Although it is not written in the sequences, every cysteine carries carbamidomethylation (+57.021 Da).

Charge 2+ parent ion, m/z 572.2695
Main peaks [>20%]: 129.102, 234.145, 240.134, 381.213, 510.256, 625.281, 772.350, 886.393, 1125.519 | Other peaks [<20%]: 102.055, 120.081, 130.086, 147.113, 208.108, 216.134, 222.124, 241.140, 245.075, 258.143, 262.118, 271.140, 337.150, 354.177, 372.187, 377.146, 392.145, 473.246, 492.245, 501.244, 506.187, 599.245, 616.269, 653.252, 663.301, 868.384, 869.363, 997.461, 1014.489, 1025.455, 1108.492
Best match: EKNFDEFSK (confidence 99%)
PTMs: none; Error: +0.0 ppm; Matched intensity: 82%; Backbone bonds with an ion: 8 of 8; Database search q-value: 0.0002; Order not shown by the fragments: none
Matched peaks: 129.102 y1-18 | 886.393 y7 | 240.134 b2-18 | 772.350 y6 | 625.281 y5 | 234.145 y2 | 381.213 y3 | 510.256 y4 | 147.113 y1 | 1014.489 y8 | 506.187 internal NFDE | 392.145 internal FDE | 869.363 y7-17 | 120.081 imm(F) | 130.086 y1-17 | 492.245 y4-18 | 216.134 y2-18 | 354.177 b3-18 | 372.187 b3 | 616.269 b5-18 | 262.118 internal NF | 997.461 y8-17 | 102.055 a1 | 377.146 internal NFD | 501.244 b4-18 | 245.075 internal DE | 258.143 b2 | 868.384 y7-18

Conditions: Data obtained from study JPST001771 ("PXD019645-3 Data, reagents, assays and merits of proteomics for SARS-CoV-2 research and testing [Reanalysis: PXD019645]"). Conditions of this sample: material: cells. Cleaved with trypsin. MS used: Orbitrap Fusion Lumos.